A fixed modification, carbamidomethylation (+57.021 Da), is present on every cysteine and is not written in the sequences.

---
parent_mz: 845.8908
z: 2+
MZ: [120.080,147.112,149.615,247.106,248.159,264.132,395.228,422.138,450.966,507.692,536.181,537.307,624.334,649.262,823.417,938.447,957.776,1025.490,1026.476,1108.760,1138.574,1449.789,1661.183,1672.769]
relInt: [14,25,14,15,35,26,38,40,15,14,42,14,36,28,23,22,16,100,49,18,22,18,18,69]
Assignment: QYM(ox)NLSDAQSAAFTK (firm, 99%)
Elemental formula: C72H111N19O26S; Theoretical neutral mass: 1689.7668 Da; Matched intensity: 65%; Cleavages seen: 9 of 14; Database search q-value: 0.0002; Source protein: Uncharacterized protein (SAMN05444388_102314, A0A1M5J024); Location: 57-71; Measured neutral mass: 1689.767 Da; Residues the ladder does not order: Q1-N4, A8-Q9
Fragment matches: 1025.49 -> y10, 536.18 -> b4-NH3, 422.14 -> b3-NH3, 395.23 -> y3, 624.33 -> y6, 248.16 -> y2, 649.26 -> b5-NH3, 264.13 -> a2, 147.11 -> y1, 823.42 -> y8, 1138.57 -> y11, 938.45 -> y9, 537.31 -> y5, 120.08 -> imm. F

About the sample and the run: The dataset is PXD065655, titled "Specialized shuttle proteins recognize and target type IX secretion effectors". Species sampled: Flavobacterium johnsoniae. Conditions of this sample: strain: CJ1827 (streptomycin-resistant derivative of ATCC 17061); material: cell lysate; medium: Casitone Yeast Extract (CYE); extract: anti-GFP co-immunoprecipitation after DSSO cross-linking. The peptides come from proteins digested with trypsin. Instrument used: Q Exactive Plus. Where isotope peaks gave a fragment's charge, it was converted to its singly charged m/z.